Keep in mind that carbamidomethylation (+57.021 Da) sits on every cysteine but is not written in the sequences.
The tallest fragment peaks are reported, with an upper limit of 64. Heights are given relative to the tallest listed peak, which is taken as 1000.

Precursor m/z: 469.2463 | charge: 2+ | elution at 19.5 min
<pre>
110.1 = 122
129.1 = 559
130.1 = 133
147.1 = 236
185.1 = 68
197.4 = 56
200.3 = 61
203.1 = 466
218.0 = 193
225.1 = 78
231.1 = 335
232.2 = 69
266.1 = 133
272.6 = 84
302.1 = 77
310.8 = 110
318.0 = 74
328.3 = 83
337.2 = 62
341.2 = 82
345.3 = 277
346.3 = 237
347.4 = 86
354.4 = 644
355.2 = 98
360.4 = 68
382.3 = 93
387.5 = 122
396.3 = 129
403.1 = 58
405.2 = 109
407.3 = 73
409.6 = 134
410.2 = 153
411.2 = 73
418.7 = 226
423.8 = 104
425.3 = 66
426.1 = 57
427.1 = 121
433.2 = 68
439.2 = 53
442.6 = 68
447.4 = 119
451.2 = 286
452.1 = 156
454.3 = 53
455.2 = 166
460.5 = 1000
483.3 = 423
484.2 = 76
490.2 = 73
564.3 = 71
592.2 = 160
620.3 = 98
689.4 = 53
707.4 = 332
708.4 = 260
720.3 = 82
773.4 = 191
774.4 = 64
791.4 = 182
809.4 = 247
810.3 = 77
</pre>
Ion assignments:
147.1: y1
218.0: y2
483.3: y4
620.3: y5
310.8: y5²⁺
707.4: y6
354.4: y6²⁺
418.7: y7²⁺
231.1: b2
318.0: b3
455.2: b4
592.2: b5
720.3: b6
791.4: b7
129.1: y1-H2O
689.4: y6-H2O
773.4: b7-H2O
203.1: a2
564.3: a5
460.5: precursor-H2O²⁺
110.1: immonium H
484.2: y4 iso1
Top hit: TESHHKAK (prob. 99%)
Calculated mass: 936.4777 Da; Error: +0.3 ppm; Share of listed intensity explained: 56%; Order not shown by the fragments: none

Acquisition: The sample material stems from Mus musculus. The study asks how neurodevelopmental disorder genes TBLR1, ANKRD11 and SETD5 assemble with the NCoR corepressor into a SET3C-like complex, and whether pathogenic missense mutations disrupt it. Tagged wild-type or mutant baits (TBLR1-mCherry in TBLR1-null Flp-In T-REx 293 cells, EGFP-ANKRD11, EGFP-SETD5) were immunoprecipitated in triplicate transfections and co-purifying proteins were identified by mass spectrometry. The digesting enzyme was trypsin. Dissociation method: HCD. Fragment tolerance: 0.5 m/z.